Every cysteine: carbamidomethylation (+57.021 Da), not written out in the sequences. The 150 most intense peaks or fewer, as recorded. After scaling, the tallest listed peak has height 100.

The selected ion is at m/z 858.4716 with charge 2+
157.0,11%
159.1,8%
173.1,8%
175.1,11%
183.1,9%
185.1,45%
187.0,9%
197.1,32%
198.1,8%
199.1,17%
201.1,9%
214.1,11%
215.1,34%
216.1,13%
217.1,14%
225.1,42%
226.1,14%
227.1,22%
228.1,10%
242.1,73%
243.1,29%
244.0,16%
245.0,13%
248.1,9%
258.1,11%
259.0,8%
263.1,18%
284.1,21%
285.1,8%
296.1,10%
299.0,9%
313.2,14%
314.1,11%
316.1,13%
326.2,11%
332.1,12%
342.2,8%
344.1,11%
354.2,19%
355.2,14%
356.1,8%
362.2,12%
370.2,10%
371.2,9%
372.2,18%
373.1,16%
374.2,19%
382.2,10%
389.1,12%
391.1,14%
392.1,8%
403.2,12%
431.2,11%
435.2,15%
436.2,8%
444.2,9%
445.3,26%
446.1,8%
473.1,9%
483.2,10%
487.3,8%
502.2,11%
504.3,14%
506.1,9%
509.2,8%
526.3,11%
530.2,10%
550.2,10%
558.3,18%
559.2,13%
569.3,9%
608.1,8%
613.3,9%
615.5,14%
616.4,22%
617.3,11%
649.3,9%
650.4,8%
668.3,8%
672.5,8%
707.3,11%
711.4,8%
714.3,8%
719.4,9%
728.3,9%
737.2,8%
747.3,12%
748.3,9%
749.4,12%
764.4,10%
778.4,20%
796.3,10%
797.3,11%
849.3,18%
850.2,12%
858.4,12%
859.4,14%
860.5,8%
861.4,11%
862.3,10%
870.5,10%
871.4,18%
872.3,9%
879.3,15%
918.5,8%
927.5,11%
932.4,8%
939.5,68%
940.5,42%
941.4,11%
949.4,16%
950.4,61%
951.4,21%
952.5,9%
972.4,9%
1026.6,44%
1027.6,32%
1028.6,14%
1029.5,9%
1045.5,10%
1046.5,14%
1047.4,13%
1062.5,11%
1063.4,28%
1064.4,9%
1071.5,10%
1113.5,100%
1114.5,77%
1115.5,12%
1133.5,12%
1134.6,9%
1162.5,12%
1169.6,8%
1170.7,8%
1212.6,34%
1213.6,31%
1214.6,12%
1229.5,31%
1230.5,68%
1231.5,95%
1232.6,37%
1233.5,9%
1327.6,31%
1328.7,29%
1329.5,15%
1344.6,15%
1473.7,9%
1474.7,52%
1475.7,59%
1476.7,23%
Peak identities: {"185.1": "y1", "332.1": "y2", "445.3": "y3", "558.3": "y4", "939.5": "y8", "1026.6": "y9", "1113.5": "y10", "1212.6": "y11", "1327.6": "y12", "1474.7": "y13", "242.1": "b2", "389.1": "b3", "504.3": "b4", "1045.5": "b10", "711.4": "y6-NH3", "225.1": "b2-NH3", "372.2": "b3-NH3", "487.3": "b4-NH3", "214.1": "a2", "849.3": "p-H2O(2+)", "446.1": "y3 iso1", "940.5": "y8 iso1", "1027.6": "y9 iso1", "1114.5": "y10 iso1", "1213.6": "y11 iso1", "1328.7": "y12 iso1", "1475.7": "y13 iso1"}
Proposed peptide: LQFDVSSPNGILLFR[Label:13C(6)15N(4)] - 0.99
Mods: a heavy SILAC label on R15; Theoretical neutral mass: 1714.9282 Da; Error: +0.3 ppm; Share of listed intensity explained: 35%; From protein: Exportin-7 (XPO7, Q9UIA9); Taxon: Homo sapiens; Precursor neutral mass: 1714.929 Da; Order not shown by the fragments: L1-Q2, P8-G10

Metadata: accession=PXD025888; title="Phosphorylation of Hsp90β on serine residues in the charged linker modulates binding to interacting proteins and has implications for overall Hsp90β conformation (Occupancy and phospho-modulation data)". Taxon: Homo sapiens. Source instrument: Orbitrap Fusion. MS2 resolution: low (0.5 m/z tolerance).